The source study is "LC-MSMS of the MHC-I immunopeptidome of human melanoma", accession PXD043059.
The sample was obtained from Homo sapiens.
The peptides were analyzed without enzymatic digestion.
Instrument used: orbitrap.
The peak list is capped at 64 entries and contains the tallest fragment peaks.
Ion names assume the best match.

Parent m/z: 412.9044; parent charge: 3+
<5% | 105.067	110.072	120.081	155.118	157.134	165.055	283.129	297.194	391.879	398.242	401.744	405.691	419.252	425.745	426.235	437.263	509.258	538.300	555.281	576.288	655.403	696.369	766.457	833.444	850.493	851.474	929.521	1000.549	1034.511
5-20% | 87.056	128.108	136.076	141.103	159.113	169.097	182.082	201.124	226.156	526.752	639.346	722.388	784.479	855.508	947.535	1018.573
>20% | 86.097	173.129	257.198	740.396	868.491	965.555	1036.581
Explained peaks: L/I immonium at 86.097, Y immonium at 136.076, int(AP-CO) at 141.103, int(AP) at 169.097, a2 at 173.129, y1 at 182.082, b2 at 201.124, int(PK) at 226.156, y2 at 283.129, int(APK) at 297.194, int(APKT) at 398.242, b8-H2O 2+ at 419.252, y7-H2O 2+ at 425.745, y7-NH3 2+ at 426.235, y4 at 538.300, y5 at 639.346, y6-H2O at 722.388, y6 at 740.396, b8 at 855.508, y7 at 868.491, y8-H2O at 947.535, y9-H2O at 1018.573, y9 at 1036.581
Proposed peptide: SIAPKTTRVTY (confidence 0.99)
Mods: none
Molecular formula: C55H93N15O17
Calculated monoisotopic mass: 1235.6874 Da
Mass error: +3.2 ppm
Explained intensity: 71%
Backbone bonds with an ion: 8 of 10
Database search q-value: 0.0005
From protein: Dolichyl-diphosphooligosaccharide--protein glycosyltransferase subunit 2 (RPN2, P04844)
Protein's organism: Homo sapiens
Order not fixed by the main ion series: S1-I2, A3-P4